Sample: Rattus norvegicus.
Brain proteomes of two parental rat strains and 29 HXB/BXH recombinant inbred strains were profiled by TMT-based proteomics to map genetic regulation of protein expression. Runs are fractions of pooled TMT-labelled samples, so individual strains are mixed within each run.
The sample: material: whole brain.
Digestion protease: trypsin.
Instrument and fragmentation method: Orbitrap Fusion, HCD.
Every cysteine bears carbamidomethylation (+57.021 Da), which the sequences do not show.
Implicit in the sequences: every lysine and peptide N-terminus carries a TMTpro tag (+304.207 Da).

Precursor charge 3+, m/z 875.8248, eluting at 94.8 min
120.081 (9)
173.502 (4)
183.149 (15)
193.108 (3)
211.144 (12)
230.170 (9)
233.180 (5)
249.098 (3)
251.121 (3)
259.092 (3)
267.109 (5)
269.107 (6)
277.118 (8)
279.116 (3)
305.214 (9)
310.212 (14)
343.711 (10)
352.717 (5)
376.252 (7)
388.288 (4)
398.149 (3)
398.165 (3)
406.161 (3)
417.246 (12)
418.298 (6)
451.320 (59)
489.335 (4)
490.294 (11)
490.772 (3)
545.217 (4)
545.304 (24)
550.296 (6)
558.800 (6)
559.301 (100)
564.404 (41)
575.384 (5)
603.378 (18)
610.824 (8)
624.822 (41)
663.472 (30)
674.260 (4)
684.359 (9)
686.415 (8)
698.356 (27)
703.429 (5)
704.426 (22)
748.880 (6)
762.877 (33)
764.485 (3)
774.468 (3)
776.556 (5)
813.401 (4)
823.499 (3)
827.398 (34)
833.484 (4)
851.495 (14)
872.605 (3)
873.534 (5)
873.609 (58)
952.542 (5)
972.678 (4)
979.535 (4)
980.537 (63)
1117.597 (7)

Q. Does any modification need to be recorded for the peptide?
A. None to report.

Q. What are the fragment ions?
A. 559.301 is b7^2 | 980.537 is b6 | 451.320 is y1 | 873.609 is y5 | 624.822 is b8^2 | 564.404 is y2 | 827.398 is b11^2 | 762.877 is b10^2 | 663.472 is y3 | 698.356 is b9^2 | 704.426 is b4 | 603.378 is b3 | 183.149 is internal PI-CO | 310.212 is internal VPI | 851.495 is b5 | 211.144 is internal PI | 490.294 is b2 | 305.214 is tag ion | 120.081 is Imm-F | 277.118 is internal FE | 686.415 is b4-H2O | 1117.597 is b7 | 376.252 is b1 | 269.107 is internal HM | 550.296 is b7-H2O^2 | 952.542 is a6 | 267.109 is internal EH | 575.384 is a3 | 776.556 is y4 | 833.484 is b5-H2O | 972.678 is y6 | 545.217 is internal FEHM | 259.092 is internal EE | 823.499 is a5 | 251.121 is internal MF-CO | 406.161 is internal FEE | 398.149 is internal EHM | 279.116 is internal MF | 249.098 is internal EH-H2O

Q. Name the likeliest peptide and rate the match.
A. ANITFEHMFEEVPIVIK
Posterior probability: 99%